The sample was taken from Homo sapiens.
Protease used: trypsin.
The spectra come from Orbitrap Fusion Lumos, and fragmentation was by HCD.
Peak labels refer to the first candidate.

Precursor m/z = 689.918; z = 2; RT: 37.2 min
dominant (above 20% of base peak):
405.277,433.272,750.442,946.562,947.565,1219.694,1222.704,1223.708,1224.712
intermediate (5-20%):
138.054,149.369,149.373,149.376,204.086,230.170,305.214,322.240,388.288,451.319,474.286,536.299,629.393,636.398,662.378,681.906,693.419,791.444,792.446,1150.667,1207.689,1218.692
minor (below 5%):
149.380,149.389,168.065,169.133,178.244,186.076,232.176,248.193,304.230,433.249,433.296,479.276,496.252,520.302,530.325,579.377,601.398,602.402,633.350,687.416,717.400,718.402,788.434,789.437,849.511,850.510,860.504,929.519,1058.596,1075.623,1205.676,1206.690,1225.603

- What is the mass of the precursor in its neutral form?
  The value is 1377.821 Da, the product of (m/z − 1.00728) and 2.

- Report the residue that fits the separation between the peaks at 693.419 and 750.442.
  The match is glycine (G): gap 57.023, residue mass 57.021.

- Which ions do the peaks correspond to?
  y1 +K[+304.2071] 451.319
y2 +Q 579.377
y3 +G 636.398
y4 +G 693.419
y5 +G 750.442
y6 +V 849.511
y7 +P 946.562
b1 +[+304.2071]-Q 433.272
b2 +P 530.325
b3 +V 629.393
a1 405.277
a3 601.398
int(PVGGGQ) 496.252
whole tag 305.214

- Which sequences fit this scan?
  [+304.2071]-QPVGGGQK[+304.2071] - 0.99